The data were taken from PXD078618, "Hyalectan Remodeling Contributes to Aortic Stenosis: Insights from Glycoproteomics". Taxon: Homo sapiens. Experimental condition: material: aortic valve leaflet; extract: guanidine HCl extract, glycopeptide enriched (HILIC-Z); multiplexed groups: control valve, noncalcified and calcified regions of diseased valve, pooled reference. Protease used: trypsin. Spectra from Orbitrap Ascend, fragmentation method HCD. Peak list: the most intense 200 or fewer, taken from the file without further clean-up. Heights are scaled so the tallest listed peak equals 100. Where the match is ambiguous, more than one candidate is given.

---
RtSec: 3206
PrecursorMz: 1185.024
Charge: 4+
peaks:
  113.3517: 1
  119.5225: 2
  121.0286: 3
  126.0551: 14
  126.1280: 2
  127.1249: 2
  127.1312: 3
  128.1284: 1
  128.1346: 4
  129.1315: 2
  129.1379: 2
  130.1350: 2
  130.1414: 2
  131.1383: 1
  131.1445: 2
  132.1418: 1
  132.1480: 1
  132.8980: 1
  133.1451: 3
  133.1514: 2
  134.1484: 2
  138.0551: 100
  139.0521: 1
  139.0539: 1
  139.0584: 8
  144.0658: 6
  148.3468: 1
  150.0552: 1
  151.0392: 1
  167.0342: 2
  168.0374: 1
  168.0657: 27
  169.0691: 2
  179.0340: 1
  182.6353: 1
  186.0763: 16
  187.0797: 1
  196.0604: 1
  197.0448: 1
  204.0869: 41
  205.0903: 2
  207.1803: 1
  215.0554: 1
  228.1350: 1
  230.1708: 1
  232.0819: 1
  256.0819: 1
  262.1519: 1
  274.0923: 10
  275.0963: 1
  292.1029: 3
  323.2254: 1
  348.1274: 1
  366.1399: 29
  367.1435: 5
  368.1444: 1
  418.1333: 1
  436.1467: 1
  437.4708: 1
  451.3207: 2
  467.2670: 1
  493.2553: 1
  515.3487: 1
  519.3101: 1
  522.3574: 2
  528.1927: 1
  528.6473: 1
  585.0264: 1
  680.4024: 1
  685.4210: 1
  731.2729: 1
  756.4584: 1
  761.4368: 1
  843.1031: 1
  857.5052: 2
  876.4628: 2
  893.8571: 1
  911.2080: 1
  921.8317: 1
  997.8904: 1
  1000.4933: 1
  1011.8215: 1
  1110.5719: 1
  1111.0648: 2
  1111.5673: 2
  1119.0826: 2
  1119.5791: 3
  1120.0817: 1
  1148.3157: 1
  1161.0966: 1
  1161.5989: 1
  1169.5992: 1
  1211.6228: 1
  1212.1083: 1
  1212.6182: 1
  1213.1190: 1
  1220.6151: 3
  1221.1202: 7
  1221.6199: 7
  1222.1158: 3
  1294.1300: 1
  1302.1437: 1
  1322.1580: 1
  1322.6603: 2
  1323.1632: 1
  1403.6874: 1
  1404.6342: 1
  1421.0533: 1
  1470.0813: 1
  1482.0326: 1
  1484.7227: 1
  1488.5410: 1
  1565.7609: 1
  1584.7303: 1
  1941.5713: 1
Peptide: [TMTpro]-VDLEDFENNTAYAK[TMTpro], glycosylated (about 2499 Da of glycan, composition uncertain), taking the precursor as the M+1 isotope peak (prob. 90%)
Precursor neutral mass: 4736.067 Da
Peak annotations:
451.3207 → y1
522.3574 → y2
685.4210 → y3
756.4584 → y4
857.5052 → y5
519.3101 → b2
876.4628 → b5
138.0551 → ox HexNAc fragment
144.0658 → ox HexNAc fragment
168.0657 → ox HexNAc-2H2O
186.0763 → ox HexNAc-H2O
204.0869 → ox HexNAc
366.1399 → ox HexHexNAc
528.1927 → ox Hex2HexNAc
1119.0826 → Y0++
1220.6151 → Y1++
1322.1580 → Y2++
126.1280 → reporter ion
127.1249 → reporter ion
127.1312 → reporter ion
128.1284 → reporter ion
128.1346 → reporter ion
129.1315 → reporter ion
129.1379 → reporter ion
130.1350 → reporter ion
130.1414 → reporter ion
131.1383 → reporter ion
131.1445 → reporter ion
132.1418 → reporter ion
132.1480 → reporter ion
133.1451 → reporter ion
133.1514 → reporter ion
134.1484 → reporter ion
139.0584 → ox HexNAc fragment 13C
169.0691 → ox HexNAc-2H2O 13C
187.0797 → ox HexNAc-H2O 13C
205.0903 → ox HexNAc 13C
367.1435 → ox HexHexNAc 13C
368.1444 → ox HexHexNAc 13C2
1119.5791 → Y0++ 13C
1120.0817 → Y0++ 13C2
1221.1202 → Y1++ 13C
1221.6199 → Y1++ 13C2
1222.1158 → Y1++ 13C3
1322.6603 → Y2++ 13C
1323.1632 → Y2++ 13C2